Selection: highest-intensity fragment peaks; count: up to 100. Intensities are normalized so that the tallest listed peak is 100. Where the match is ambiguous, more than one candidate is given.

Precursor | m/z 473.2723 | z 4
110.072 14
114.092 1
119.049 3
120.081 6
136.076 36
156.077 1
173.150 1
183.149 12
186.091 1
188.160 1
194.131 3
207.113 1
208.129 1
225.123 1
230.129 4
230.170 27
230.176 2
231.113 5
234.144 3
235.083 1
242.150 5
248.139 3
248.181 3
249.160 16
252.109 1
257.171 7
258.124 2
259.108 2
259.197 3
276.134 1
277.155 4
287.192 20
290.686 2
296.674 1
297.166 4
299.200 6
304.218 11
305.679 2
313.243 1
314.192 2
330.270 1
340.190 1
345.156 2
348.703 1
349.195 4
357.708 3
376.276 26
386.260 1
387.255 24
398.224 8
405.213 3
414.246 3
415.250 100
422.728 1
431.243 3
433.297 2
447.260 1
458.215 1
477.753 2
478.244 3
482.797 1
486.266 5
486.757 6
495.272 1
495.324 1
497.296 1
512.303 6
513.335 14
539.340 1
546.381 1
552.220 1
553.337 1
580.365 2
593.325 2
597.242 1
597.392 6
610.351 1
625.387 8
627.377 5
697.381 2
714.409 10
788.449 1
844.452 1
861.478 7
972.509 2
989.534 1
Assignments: y(1) = 376.276; y(2) = 513.335; y(2)^2 = 257.171; y(3) = 627.377; y(3)^2 = 314.192; y(4) = 714.409; y(4)^2 = 357.708; y(5) = 861.478; y(5)^2 = 431.243; y(6) = 989.534; y(6)^2 = 495.272; b(1) = 287.192; b(2) = 415.250; b(3) = 512.303; b(4) = 625.387; b(5) = 788.449; y(2)-18 = 495.324; y(3)-17 = 610.351; y(3)-17^2 = 305.679; y(4)-17 = 697.381; y(4)-18^2 = 348.703; y(4)-17^2 = 349.195; y(5)-17 = 844.452; y(5)-17^2 = 422.728; y(6)-17 = 972.509; y(6)-18^2 = 486.266; y(6)-17^2 = 486.757; b(2)-17 = 398.224; a(1) = 259.197; a(2) = 387.255; a(4) = 597.392; internal IQ = 242.150; internal QF-28 = 248.139; internal IY-28 = 249.160; internal NH = 252.109; internal QF = 276.134; internal IY = 277.155; internal YIQ = 405.213; imm. H = 110.072; imm. F = 120.081; imm. Y = 136.076; intact tag = 230.170
Candidates, best first: {"(tmt)-GQPIYIQFSNHK(tmt)": 0.99}
PTMs: a TMT 6/10/11-plex tag on the N-terminus and a TMT 6/10/11-plex tag on K12
Monoisotopic mass: 1889.0565 Da
Precursor mass error: +1.9 ppm
Share of listed intensity explained: 79%
Bond coverage: 11 of 11
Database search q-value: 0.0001
Protein match: Polypyrimidine tract-binding protein 1 (PTBP1, P26599)
Location: 123-134
Taxon: Homo sapiens

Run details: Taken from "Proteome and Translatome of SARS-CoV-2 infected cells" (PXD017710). Sample organism: Homo sapiens. Sample conditions: run type: fraction series; material: cells; fraction: 8. The digest was prepared with trypsin. The measurements used Q Exactive HF as the mass spectrometer and HCD for fragmentation.